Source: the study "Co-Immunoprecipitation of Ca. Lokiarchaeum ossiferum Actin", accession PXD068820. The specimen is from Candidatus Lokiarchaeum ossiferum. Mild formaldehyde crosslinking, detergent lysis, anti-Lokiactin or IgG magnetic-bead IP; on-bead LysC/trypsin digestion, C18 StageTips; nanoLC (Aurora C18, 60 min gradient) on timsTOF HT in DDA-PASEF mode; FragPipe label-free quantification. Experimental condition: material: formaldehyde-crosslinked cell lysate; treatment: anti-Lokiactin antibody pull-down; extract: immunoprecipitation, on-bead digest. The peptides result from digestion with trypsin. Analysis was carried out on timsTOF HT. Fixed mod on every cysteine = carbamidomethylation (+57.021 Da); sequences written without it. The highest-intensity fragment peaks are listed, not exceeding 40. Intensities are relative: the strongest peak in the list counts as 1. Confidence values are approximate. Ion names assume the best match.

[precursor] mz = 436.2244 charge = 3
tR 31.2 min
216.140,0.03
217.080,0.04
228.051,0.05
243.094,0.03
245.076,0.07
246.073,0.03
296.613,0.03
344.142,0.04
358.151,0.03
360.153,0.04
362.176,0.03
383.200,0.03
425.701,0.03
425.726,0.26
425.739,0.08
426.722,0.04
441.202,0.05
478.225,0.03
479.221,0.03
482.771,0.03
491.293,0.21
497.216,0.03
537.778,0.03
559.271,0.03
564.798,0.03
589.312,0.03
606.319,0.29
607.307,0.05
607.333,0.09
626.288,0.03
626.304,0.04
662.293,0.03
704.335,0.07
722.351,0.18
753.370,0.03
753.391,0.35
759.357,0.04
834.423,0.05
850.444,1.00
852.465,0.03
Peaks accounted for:
ion	m/z
y4	491.293
y5 +D	606.319
y6 +F	753.391
y7 +P	850.444
y7^2	425.726
b3 +VDE	344.142
y9-18^2	537.778
int. DE-28	217.080
int. DE	245.076
int. PFD	360.153
int. PFDSTR	704.335
Call: VDEIPFDSTRK (confidence 99%)
PTMs: none | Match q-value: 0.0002 | Protein match: Potassium-transporting ATPase ATP-binding subunit (NEF87_001576, A0ABY6HPD0) | Position in protein: 463-473 | Protein's organism: Candidatus Lokiarchaeum | Order not shown by the fragments: V1-E3, S8-K11